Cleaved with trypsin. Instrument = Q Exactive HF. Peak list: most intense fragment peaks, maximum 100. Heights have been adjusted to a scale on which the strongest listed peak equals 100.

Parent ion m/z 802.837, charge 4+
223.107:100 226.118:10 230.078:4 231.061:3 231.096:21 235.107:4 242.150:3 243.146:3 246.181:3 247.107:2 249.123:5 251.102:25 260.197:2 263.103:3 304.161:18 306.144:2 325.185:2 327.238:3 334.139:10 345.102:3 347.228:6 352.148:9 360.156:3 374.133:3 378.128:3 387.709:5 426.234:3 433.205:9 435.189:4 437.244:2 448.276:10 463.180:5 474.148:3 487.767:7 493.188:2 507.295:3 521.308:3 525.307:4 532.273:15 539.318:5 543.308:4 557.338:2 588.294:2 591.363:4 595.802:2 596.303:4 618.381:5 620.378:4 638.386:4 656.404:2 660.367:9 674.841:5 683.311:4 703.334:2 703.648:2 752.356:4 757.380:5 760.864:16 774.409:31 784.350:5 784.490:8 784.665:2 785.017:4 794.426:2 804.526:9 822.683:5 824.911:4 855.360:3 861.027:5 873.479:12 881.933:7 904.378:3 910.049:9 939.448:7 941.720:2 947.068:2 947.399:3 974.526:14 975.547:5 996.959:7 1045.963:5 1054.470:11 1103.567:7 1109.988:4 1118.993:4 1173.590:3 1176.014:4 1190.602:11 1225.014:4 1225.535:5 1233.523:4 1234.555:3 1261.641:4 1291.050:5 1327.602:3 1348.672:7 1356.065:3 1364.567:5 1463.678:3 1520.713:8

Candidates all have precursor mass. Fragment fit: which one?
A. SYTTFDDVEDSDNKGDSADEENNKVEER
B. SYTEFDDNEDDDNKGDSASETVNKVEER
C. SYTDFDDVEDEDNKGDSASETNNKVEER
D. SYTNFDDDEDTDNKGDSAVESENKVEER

B, peptide SYTEFDDNEDDDNKGDSASETVNKVEER. The matched b and y ions number 8 for A, 36 for B, 8 for C and 8 for D.

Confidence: firm
Ions assigned:
| m/z | ion |
|---|---|
| 304.161 | y2 |
| 433.205 | y3 |
| 532.273 | y4 |
| 660.367 | y5 |
| 774.409 | y6 |
| 387.709 | y6++ |
| 873.479 | y7 |
| 437.244 | y7++ |
| 974.526 | y8 |
| 487.767 | y8++ |
| 1103.567 | y9 |
| 1190.602 | y10 |
| 595.802 | y10++ |
| 1261.641 | y11 |
| 1348.672 | y12 |
| 674.841 | y12++ |
| 1463.678 | y13 |
| 1520.713 | y14 |
| 760.864 | y14++ |
| 824.911 | y15++ |
| 881.933 | y16++ |
| 588.294 | y16+++ |
| 939.448 | y17++ |
| 996.959 | y18++ |
| 1054.470 | y19++ |
| 1118.993 | y20++ |
| 1176.014 | y21++ |
| 784.350 | y21+++ |
| 1233.523 | y22++ |
| 822.683 | y22+++ |
| 1291.050 | y23++ |
| 861.027 | y23+++ |
| 1364.567 | y24++ |
| 910.049 | y24+++ |
| 251.102 | b2 |
| 352.148 | b3 |
| 757.380 | y6-NH3 |
| 1173.590 | y10-NH3 |
| 752.356 | y14-NH3++ |
| 1045.963 | y19-NH3++ |
| 1109.988 | y20-H2O++ |
| 1225.014 | y22-NH3++ |
| 1356.065 | y24-NH3++ |
| 334.139 | b3-H2O |
| 463.180 | b4-H2O |
| 223.107 | a2 |
| 230.078 | DN internal |
| 231.061 | DD internal |
| 231.096 | TE internal |
| 235.107 | FD-CO internal |
| 243.146 | NK internal |
| 263.103 | FD internal |
| 345.102 | DDN internal |
| 378.128 | FDD internal |
| 474.148 | DDNE internal |